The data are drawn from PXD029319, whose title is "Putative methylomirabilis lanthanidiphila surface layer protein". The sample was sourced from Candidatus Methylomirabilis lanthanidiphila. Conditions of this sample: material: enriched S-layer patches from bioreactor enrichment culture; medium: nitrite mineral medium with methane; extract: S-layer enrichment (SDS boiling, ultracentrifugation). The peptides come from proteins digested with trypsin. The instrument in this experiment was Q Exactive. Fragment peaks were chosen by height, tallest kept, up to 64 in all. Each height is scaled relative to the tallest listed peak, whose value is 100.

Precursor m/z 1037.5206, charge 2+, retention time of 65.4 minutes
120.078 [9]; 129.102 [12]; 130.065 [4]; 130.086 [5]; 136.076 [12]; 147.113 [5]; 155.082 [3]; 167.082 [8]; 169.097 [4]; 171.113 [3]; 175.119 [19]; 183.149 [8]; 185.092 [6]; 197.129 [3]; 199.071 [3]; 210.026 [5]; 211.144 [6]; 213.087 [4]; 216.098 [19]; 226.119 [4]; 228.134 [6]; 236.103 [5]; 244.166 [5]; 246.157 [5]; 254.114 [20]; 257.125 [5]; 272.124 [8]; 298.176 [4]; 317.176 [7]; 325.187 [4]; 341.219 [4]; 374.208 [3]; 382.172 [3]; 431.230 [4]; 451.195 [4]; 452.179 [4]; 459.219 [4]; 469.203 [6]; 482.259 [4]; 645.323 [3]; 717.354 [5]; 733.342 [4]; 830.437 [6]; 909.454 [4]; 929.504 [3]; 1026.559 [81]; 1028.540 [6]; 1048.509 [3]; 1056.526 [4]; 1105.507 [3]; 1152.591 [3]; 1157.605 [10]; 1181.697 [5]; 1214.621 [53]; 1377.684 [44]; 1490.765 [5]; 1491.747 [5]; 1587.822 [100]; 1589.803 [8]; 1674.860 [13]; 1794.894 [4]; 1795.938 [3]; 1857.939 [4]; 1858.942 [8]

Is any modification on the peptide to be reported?
Modifications to report: none.

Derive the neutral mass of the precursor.
Taking the proton mass 1.00728 off the m/z and then multiplying by 2 gives 2073.027 Da.

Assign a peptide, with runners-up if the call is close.
1. TNPSSPIYGMPVLNVEEAR [firm]

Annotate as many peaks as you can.
ion	m/z
y1	175.12
y2	246.16
y6	717.35
y7	830.44
y8	929.50
y9	1026.56
y10	1157.61
y11	1214.62
y12	1377.68
y13	1490.77
y14	1587.82
y15	1674.86
y17	1858.94
b2	216.10
b2-NH3	199.07
b4-H2O	382.17
b5-H2O	469.20
int(PS-H2O)	167.08
int(PI-CO)	183.15
int(PS)	185.09
int(PV)	197.13
int(PI)	211.14
int(LN)	228.13
int(PSS-H2O)	254.11
int(PSS)	272.12
int(SPI)	298.18
int(PIY)	374.21
int(PIYG)	431.23
int(PSSPI)	482.26
int(PSSPIY)	645.32
imm. Y	136.08

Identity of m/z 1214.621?
At m/z 1214.621: y11, corresponding to the last 11 residues (GMPVLNVEEAR), charge 1+.

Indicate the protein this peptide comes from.
NAD(P) transhydrogenase subunit beta (MELA_03047, A0A564ZPR8), residues 396 to 414.

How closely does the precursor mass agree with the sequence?
Using the theoretical m/z of 1037.5173, one obtains an error of +3.2 ppm.

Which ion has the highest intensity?
Peak at m/z 1587.822, assigned y14: the last 14 residues (PIYGMPVLNVEEAR), charge 1+.